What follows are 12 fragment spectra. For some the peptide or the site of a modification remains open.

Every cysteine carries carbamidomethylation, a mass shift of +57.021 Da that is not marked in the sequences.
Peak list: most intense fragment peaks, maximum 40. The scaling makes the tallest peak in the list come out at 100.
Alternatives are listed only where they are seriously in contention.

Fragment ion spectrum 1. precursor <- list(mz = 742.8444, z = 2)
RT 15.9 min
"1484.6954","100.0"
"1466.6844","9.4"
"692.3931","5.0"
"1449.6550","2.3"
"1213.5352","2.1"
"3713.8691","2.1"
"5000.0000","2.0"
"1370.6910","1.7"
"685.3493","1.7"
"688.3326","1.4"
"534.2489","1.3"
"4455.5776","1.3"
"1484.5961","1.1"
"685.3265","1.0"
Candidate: DRFDSGDKYEPR, possible, 60%
What each peak is:
685.3265	y11++
1213.5352	b10

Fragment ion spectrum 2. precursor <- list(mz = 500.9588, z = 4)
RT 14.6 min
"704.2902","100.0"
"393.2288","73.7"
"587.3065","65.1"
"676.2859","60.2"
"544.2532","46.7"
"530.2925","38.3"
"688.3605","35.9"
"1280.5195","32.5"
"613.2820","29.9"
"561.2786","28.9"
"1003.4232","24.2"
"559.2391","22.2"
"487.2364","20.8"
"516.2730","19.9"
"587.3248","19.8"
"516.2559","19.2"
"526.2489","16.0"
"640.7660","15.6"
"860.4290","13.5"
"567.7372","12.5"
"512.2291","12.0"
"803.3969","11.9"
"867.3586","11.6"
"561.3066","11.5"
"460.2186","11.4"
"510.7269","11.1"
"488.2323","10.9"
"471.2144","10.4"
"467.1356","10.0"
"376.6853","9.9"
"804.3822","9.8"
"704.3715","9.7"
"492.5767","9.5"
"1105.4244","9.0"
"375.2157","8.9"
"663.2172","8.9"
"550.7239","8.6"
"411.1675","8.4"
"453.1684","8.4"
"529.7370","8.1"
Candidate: SRGGEGCYNCGDTGHFAR, probable, 90%
Mass error: +2.4 ppm
What each peak is:
393.2288	y3
530.2925	y4
587.3065	y5
688.3605	y6
803.3969	y7
510.7269	y9++
567.7372	y10++
487.2364	b5
544.2532	b6
704.2902	b7
867.3586	b8
375.2157	y3-H2O
1003.4232	y9-NH3
559.2391	y10-NH3++
1280.5195	y11-NH3
640.7660	y11-NH3++
526.2489	b6-H2O
516.2559	a6
676.2859	a7
411.1675	internal DTGH

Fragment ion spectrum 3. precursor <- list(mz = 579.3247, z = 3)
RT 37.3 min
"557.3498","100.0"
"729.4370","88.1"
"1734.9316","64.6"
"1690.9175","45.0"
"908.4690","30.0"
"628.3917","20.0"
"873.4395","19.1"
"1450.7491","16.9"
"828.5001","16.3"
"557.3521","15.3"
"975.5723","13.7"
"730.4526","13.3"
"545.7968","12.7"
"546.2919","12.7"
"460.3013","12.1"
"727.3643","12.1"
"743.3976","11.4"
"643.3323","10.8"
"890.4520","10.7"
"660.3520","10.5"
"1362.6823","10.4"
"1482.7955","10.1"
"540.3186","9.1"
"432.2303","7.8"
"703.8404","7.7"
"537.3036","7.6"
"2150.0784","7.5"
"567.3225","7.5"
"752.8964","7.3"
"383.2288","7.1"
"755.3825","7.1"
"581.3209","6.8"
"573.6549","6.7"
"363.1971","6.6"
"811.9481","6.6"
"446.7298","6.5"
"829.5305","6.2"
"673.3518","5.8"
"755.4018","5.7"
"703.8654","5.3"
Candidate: QKFQQTFVTAPATLR, probable, 90%
Mass error: +6.1 ppm
What each peak is:
557.3498	y5
628.3917	y6
729.4370	y7
828.5001	y8
975.5723	y9
660.3520	b5
908.4690	b7
540.3186	y5-NH3
643.3323	b5-NH3
743.3976	b6-H2O
890.4520	b7-H2O
545.7968	b9-H2O++
546.2919	b9-NH3++
573.6549	parent-NH3+++

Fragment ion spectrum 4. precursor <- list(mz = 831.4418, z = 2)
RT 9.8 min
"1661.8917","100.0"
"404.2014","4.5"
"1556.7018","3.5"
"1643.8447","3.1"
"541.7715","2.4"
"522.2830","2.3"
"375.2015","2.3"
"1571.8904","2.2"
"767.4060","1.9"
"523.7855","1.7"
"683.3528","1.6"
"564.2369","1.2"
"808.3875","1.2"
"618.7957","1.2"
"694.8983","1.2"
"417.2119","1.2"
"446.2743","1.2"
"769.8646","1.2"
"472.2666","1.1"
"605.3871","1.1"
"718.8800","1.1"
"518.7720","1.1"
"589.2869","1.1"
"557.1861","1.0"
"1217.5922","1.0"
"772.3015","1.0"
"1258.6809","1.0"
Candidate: VKAFPKDDQTKPCK, possible, 60%
What each peak is:
404.2014	y3
446.2743	b4
1258.6809	b11

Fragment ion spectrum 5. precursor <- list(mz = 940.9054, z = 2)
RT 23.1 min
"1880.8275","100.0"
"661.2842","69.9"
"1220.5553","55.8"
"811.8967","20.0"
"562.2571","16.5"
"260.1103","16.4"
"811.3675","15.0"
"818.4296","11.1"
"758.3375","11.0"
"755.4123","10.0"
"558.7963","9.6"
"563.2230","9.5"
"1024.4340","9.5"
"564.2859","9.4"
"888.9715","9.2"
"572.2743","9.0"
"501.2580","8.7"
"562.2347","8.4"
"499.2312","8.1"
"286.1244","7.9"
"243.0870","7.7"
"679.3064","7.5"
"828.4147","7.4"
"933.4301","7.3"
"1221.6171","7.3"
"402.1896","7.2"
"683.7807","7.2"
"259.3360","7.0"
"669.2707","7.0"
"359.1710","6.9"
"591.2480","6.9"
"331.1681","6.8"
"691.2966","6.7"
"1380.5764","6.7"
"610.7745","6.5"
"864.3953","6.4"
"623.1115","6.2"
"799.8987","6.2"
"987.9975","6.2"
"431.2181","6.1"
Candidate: VCVAACPVCNADSGSASR, probable, 90%
Mass error: -0.7 ppm
What each peak is:
564.2859	y6
679.3064	y7
864.3953	y9
1024.4340	y10
562.2347	y11++
1220.5553	y12
610.7745	y12++
1380.5764	y13
811.3675	y16++
260.1103	b2
359.1710	b3
501.2580	b5
661.2842	b6
758.3375	b7
1880.8275	parent

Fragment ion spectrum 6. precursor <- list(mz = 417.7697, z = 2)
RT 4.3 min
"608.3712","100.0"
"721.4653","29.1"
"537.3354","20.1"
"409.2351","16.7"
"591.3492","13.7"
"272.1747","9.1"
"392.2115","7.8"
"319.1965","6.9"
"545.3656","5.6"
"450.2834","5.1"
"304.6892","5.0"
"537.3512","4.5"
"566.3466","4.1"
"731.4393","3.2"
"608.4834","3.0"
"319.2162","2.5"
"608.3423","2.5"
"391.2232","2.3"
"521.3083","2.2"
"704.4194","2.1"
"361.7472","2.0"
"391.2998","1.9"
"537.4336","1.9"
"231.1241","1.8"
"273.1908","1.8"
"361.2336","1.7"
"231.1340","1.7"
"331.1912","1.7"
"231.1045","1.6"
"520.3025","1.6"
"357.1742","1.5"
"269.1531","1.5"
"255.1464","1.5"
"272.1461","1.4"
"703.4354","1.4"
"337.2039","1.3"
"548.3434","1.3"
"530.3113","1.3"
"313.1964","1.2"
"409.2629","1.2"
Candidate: IIAKHPR, confident, 99%
Mass error: +1.5 ppm
What each peak is:
272.1747	y2
409.2351	y3
537.3354	y4
608.3712	y5
304.6892	y5++
721.4653	y6
361.2336	y6++
255.1464	y2-NH3
391.2232	y3-H2O
392.2115	y3-NH3
520.3025	y4-NH3
591.3492	y5-NH3
704.4194	y6-NH3
545.3656	b5-H2O
409.2629	parent-NH3++
337.2039	internal AKH

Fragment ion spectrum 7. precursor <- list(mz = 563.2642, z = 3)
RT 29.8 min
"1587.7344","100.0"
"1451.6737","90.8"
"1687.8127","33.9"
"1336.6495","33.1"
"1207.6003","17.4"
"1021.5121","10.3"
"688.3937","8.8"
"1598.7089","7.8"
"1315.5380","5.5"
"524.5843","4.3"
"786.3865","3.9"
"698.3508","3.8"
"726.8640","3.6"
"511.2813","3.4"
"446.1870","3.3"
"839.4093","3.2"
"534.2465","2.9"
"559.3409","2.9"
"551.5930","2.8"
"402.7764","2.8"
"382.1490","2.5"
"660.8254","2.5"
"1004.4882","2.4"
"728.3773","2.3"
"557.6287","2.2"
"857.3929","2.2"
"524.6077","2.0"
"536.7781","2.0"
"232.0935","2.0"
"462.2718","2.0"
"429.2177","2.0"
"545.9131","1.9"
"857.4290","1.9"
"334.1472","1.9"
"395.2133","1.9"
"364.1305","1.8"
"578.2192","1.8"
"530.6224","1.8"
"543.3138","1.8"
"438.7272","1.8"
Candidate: VHDEWFADEERVR, probable, 90%
Mass error: -2.5 ppm
What each peak is:
559.3409	y4
688.3937	y5
1021.5121	y8
1207.6003	y9
1336.6495	y10
1451.6737	y11
334.1472	b5++
786.3865	y6-NH3
857.4290	y7-NH3
429.2177	y7-NH3++
1004.4882	y8-NH3
1687.8127	parent

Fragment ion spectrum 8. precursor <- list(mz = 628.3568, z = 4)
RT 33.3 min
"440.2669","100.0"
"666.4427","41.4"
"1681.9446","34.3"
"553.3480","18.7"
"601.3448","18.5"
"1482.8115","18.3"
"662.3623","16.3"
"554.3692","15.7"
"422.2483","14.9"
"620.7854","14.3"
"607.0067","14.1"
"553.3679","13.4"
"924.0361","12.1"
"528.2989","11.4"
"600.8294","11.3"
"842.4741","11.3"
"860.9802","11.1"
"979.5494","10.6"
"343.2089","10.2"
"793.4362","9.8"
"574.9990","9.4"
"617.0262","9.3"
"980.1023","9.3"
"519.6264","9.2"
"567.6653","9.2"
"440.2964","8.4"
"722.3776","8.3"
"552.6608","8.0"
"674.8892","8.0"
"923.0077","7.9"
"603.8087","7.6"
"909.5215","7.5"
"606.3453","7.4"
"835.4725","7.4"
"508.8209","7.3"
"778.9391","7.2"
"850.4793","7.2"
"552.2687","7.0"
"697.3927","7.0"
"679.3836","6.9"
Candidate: FISKPNEVHKHPPAVYLLPPAR, possible, 60%
What each peak is:
343.2089	y3
440.2669	y4
553.3480	y5
666.4427	y6
528.2989	b14+++
1681.9446	b15
923.0077	b16++
979.5494	b17++

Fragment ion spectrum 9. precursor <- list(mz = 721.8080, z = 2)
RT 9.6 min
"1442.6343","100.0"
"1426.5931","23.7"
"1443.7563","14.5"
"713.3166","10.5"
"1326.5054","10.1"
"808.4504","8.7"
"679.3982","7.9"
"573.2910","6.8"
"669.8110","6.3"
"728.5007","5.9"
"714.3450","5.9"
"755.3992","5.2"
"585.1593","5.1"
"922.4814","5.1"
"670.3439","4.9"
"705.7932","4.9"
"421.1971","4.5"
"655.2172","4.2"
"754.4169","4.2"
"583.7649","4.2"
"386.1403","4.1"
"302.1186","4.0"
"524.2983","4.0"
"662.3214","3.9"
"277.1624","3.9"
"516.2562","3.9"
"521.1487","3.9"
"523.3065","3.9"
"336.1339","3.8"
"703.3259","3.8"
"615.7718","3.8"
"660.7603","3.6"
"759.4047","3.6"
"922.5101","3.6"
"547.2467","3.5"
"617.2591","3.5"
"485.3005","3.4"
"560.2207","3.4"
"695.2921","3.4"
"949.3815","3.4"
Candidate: CAECNEGVYGKR, probable, 90%
Mass error: -4.4 ppm
What each peak is:
523.3065	y4
679.3982	y6
922.4814	y8
521.1487	b4

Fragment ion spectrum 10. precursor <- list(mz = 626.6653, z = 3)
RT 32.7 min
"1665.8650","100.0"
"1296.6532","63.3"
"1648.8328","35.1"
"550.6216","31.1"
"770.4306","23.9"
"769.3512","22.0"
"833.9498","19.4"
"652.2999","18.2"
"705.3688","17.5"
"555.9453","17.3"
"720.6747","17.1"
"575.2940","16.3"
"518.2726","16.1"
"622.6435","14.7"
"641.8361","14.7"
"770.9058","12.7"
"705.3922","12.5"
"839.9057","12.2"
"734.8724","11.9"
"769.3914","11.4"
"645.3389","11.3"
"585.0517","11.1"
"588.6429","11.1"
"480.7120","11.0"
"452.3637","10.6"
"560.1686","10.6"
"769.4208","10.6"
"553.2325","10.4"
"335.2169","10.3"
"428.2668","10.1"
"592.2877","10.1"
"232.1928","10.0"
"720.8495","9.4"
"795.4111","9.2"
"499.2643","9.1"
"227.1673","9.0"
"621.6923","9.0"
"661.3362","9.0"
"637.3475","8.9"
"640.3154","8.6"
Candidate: VIQAGLFNTTSTAQDRR, probable, 90%
Mass error: -0.8 ppm
What each peak is:
645.3389	y5
518.2726	y9++
575.2940	y10++
1296.6532	y11
705.3688	y12++
769.3914	y14++
1665.8650	y15
640.3154	y11-NH3++
1648.8328	y15-NH3

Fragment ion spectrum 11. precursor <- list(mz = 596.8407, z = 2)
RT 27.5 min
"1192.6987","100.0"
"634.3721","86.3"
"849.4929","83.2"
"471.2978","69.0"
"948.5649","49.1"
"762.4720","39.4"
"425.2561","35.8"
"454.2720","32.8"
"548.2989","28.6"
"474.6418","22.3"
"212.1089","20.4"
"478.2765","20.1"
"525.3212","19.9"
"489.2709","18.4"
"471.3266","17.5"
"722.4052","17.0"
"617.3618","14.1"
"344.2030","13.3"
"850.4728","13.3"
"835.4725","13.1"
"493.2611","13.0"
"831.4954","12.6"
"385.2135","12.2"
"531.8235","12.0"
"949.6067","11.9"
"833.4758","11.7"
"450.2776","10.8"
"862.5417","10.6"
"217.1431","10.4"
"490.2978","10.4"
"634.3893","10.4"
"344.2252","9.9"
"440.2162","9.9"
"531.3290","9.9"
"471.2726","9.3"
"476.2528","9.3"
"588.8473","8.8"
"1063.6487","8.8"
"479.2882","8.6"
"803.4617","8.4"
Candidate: MIVSKYPNLK, probable, 90%
Mass error: -1.4 ppm
What each peak is:
471.2978	y4
634.3721	y5
762.4720	y6
849.4929	y7
425.2561	y7++
948.5649	y8
531.3290	y9++
344.2030	b3
722.4052	b6
454.2720	y4-NH3
831.4954	y7-H2O
217.1431	a2
476.2528	internal SKYP

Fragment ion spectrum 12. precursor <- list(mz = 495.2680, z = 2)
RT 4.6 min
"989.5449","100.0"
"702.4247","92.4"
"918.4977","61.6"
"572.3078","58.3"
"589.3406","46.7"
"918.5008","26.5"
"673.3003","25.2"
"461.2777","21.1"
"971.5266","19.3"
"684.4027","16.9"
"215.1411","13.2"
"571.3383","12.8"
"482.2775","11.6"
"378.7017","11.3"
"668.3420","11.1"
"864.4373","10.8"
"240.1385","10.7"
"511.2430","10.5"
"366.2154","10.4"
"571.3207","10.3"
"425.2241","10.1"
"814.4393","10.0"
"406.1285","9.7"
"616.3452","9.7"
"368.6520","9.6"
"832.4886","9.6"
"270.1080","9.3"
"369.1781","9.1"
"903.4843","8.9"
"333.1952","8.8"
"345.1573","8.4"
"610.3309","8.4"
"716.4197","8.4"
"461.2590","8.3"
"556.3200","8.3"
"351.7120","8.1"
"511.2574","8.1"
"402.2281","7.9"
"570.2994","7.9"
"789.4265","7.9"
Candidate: ASELQKEGK, confident, 99%
Mass error: +2.5 ppm
What each peak is:
461.2777	y4
589.3406	y5
702.4247	y6
351.7120	y6++
918.4977	y8
571.3207	y5-H2O
572.3078	y5-NH3
684.4027	y6-H2O
814.4393	y7-NH3
270.1080	b3-H2O
511.2574	b5-H2O
989.5449	parent

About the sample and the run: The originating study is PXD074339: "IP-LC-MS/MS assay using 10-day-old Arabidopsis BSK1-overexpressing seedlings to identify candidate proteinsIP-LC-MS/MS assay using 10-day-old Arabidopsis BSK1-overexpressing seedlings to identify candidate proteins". This one is from Arabidopsis thaliana. Experimental condition: material: seedlings; time: 10 days; extract: anti-GFP immunoprecipitation. Peptides were produced with trypsin as the protease. The spectra come from timsTOF Pro, and fragmentation was by CID.